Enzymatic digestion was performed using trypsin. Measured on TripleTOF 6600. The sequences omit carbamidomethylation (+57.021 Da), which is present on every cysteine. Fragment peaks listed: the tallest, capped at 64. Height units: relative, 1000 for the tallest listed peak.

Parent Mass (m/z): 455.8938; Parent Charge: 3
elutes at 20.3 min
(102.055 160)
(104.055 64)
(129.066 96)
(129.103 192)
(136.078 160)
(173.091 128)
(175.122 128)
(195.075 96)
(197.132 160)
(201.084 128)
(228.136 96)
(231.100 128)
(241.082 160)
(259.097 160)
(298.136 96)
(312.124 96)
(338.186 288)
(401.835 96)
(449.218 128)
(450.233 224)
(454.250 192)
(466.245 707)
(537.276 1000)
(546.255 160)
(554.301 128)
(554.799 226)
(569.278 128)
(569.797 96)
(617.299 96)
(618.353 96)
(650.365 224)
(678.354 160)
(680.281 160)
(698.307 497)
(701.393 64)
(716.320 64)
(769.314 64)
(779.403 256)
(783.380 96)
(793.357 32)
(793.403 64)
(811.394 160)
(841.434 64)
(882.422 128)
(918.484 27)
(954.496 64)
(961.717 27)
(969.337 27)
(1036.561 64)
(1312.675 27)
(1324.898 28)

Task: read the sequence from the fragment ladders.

Precursor m/z = 455.8938, charge = 3+, neutral mass = 1364.660 Da.

Here is the y series, read from the C-terminus and starting from water plus a proton (19.018):
y1 175.122: +156.104 = R
y2 338.186: +163.064 = Y
y3 466.245: +128.059 = Q
y4 537.276: +71.031 = A
y5 650.365: +113.089 = L/I
y6 779.403: +129.038 = E
Last y ion to whole peptide (MH+): 586.26 = a stretch of undetermined residues

b fragments, read from the N-terminus, starting with one proton (1.007):
b2 259.097: +258.090 = possibly E + E
b(n) 716.320: +457.223 = a stretch of undetermined residues

Given the precursor mass, the b ion at 259.097 and the y ion at 779.403 break bonds that are 328.17 apart: a stretch of undetermined residues

Sequence with mass gaps: (258.090 Da)(328.17 Da)ELAQYR. L = Leu or Ile.

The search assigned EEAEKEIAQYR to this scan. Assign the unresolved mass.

258.090 Da is EE, whose residues add up to 258.085.
328.17 Da is AEK, whose residues add up to 328.175.
Whole peptide: calculated 1364.657 Da, measured 1364.660.

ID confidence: very strong, 99%
Explained peaks: a1 at 102.06; Imm-Y at 136.08; y1 at 175.12; a2 at 231.10; b2-18 at 241.08; b2 at 259.10; b3-18 at 312.12; y2 at 338.19; y3-17 at 449.22; y7^2+ at 454.25; y3 at 466.25; y4 at 537.28; y9^2+ at 554.30; y5 at 650.37; b6-18 at 698.31; b6 at 716.32; y6 at 779.40; b7-18 at 811.39; b8-18 at 882.42; y8 at 1036.56